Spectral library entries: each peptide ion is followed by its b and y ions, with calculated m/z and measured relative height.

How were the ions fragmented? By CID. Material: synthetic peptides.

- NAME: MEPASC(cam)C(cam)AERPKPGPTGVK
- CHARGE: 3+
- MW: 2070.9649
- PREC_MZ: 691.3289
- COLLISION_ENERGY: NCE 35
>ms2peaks
906.448 : 100% = y17²⁺
822.403 : 8% = y15²⁺
261.090 : 4% = b2
970.969 : 4% = y18²⁺
518.817 : 3% = y10²⁺
778.887 : 2% = y14²⁺
655.377 : 2% = y7
963.437 : 1% = b18²⁺
1036.353 : 1% = b9
1036.626 : 1% = y10
676.243 : 1% = b6
880.525 : 1% = y9
583.338 : 1% = y11²⁺
429.180 : 1% = b4
558.325 : 1% = y6
913.903 : 1% = b17²⁺
885.392 : 1% = b16²⁺
358.143 : 1% = b3
246.181 : 1% = y2
440.766 : 1% = y9²⁺
1192.454 : 1% = b10
501.303 : 1% = y5
516.212 : 1% = b5
783.472 : 1% = y8
836.274 : 1% = b7
303.203 : 1% = y3
1165.669 : 1% = y11
251.155 : 1% = y5²⁺
279.666 : 1% = y6²⁺
//

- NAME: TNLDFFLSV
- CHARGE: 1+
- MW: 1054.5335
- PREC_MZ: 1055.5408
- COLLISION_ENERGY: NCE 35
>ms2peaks
938.462 : 100% = b8
851.430 : 98% = b7
738.346 : 37% = b6
591.277 : 14% = b5
612.339 : 7% = y5
465.271 : 4% = y4
444.209 : 3% = b4
727.366 : 3% = y6
954.493 : 1% = y8
//

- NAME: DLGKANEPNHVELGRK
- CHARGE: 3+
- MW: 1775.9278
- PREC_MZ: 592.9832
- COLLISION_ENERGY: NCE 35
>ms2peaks
682.357 : 100% = y12²⁺
525.296 : 52% = y9²⁺
538.760 : 44% = b10²⁺
774.916 : 38% = y14²⁺
602.362 : 37% = y5
701.430 : 30% = y6
728.357 : 21% = b7
646.839 : 14% = y11²⁺
419.748 : 14% = y7²⁺
473.319 : 14% = y4
746.405 : 12% = y13²⁺
825.410 : 10% = b8
939.453 : 10% = b9
815.918 : 9% = b15²⁺
485.272 : 8% = b5
838.489 : 5% = y7
229.118 : 5% = b2
360.235 : 5% = y3
1049.585 : 4% = y9
737.868 : 4% = b14²⁺
414.235 : 3% = b4
351.219 : 3% = y6²⁺
476.770 : 3% = y8²⁺
286.140 : 2% = b3
470.230 : 2% = b9²⁺
1076.512 : 2% = b10
599.315 : 2% = b6
831.458 : 2% = y15²⁺
303.214 : 1% = y2
237.163 : 1% = y4²⁺
952.532 : 1% = y8
301.685 : 1% = y5²⁺
413.209 : 1% = b8²⁺
300.161 : 1% = b6²⁺
1178.628 : 1% = y10
1304.623 : 1% = b12
243.140 : 1% = b5²⁺
588.294 : 1% = b11²⁺
1474.729 : 1% = b14
1292.671 : 1% = y11
//

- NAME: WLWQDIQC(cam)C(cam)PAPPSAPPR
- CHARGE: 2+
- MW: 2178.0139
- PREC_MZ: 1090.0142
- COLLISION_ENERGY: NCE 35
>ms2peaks
721.399 : 100% = y7
1458.629 : 59% = b11
1810.804 : 33% = b15
889.489 : 30% = y9
1049.520 : 26% = y10
1337.609 : 25% = y12
1209.550 : 21% = y11
940.433 : 19% = y16²⁺
369.224 : 19% = y3
1290.539 : 12% = b9
1565.720 : 12% = y14
842.420 : 9% = b6
1130.509 : 8% = b8
1450.693 : 7% = y13
970.478 : 7% = b7
624.346 : 5% = y6
1739.767 : 5% = b14
729.336 : 4% = b5
1693.778 : 4% = y15
440.262 : 4% = y4
1555.682 : 3% = b12
847.393 : 3% = y15²⁺
792.436 : 2% = y8
614.309 : 2% = b4
1387.592 : 2% = b10
996.975 : 2% = y17²⁺
527.294 : 1% = y5
486.250 : 1% = b3
783.364 : 1% = y14²⁺
1879.858 : 1% = y16
1652.735 : 1% = b13
1907.857 : 1% = b16
445.248 : 1% = y9²⁺
605.279 : 1% = y11²⁺
525.263 : 1% = y10²⁺
669.308 : 1% = y12²⁺
//

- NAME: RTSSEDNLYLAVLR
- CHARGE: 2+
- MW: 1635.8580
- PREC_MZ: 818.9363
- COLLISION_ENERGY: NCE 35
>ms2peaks
961.583 : 100% = y8
676.290 : 74% = b6
1076.610 : 21% = y9
1462.754 : 20% = b13
1066.480 : 14% = b9
1349.670 : 13% = b12
1480.764 : 12% = y13
1250.601 : 12% = b11
790.333 : 11% = b7
561.263 : 11% = b5
903.417 : 10% = b8
1379.717 : 9% = y12
734.456 : 8% = y6
1179.564 : 7% = b10
533.744 : 6% = b9²⁺
590.286 : 6% = b10²⁺
625.804 : 5% = b11²⁺
847.540 : 5% = y7
1292.684 : 4% = y11
571.393 : 4% = y5
1205.652 : 3% = y10
458.309 : 3% = y4
690.362 : 2% = y12²⁺
387.271 : 2% = y3
603.330 : 2% = y10²⁺
452.212 : 2% = b8²⁺
432.220 : 2% = b4
395.670 : 1% = b7²⁺
288.203 : 1% = y2
258.156 : 1% = b2
424.274 : 1% = y7²⁺
345.188 : 1% = b3
481.295 : 1% = y8²⁺
//

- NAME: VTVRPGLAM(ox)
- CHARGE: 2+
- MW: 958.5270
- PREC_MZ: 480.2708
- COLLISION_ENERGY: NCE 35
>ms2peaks
456.293 : 100% = b4
504.249 : 91% = y5
759.418 : 73% = y7
794.488 : 64% = b8
723.451 : 52% = b7
166.053 : 47% = y1
237.090 : 34% = y2
660.350 : 26% = y6
397.748 : 23% = b8²⁺
201.123 : 23% = b2
430.737 : 12% = y8²⁺
380.213 : 10% = y7²⁺
860.466 : 9% = y8
362.229 : 5% = b7²⁺
610.367 : 4% = b6
350.174 : 4% = y3
553.346 : 3% = b5
330.679 : 2% = y6²⁺
407.196 : 2% = y4
277.176 : 2% = b5²⁺
300.192 : 1% = b3
305.687 : 1% = b6²⁺
//

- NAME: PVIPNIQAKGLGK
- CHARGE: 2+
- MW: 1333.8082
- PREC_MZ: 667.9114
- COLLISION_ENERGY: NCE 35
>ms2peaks
1025.610 : 100% = y10
569.851 : 42% = y11²⁺
513.309 : 25% = y10²⁺
310.213 : 16% = b3
197.128 : 10% = b2
1138.694 : 5% = y11
634.392 : 4% = b6
701.430 : 4% = y7
374.240 : 4% = y4
1131.688 : 3% = b11
573.372 : 3% = y6
814.515 : 3% = y8
928.557 : 3% = y9
961.583 : 3% = b9
502.335 : 3% = y5
521.308 : 2% = b5
1188.710 : 2% = b12
762.451 : 2% = b7
833.488 : 1% = b8
619.385 : 1% = y12²⁺
407.265 : 1% = b4
566.348 : 1% = b11²⁺
204.134 : 1% = y2
481.295 : 1% = b9²⁺
1018.604 : 1% = b10
464.782 : 1% = y9²⁺
317.218 : 1% = y3
351.219 : 1% = y7²⁺
1237.763 : 1% = y12
287.190 : 1% = y6²⁺
//

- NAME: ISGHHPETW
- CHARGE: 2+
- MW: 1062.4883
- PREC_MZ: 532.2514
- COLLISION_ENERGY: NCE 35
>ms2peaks
306.145 : 100% = y2
430.206 : 94% = b8²⁺
758.358 : 77% = b7
475.709 : 67% = y8²⁺
859.406 : 44% = b8
205.097 : 35% = y1
863.379 : 29% = y7
432.193 : 27% = y7²⁺
950.411 : 20% = y8
395.204 : 16% = b4
379.683 : 15% = b7²⁺
669.299 : 13% = y5
201.123 : 7% = b2
403.683 : 5% = y6²⁺
806.358 : 4% = y6
629.315 : 4% = b6
435.187 : 3% = y3
315.161 : 1% = b6²⁺
258.145 : 1% = b3
532.240 : 1% = y4
532.263 : 1% = b5
198.106 : 1% = b4²⁺
//

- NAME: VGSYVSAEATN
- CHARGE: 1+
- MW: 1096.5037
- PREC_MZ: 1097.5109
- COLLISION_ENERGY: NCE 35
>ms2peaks
864.410 : 100% = b9
965.457 : 76% = b10
793.373 : 63% = b8
664.330 : 29% = b7
592.257 : 20% = y6
691.326 : 11% = y7
506.261 : 11% = b5
593.293 : 8% = b6
407.193 : 6% = b4
854.389 : 6% = y8
941.421 : 3% = y9
505.225 : 2% = y5
434.188 : 2% = y4
998.443 : 1% = y10
//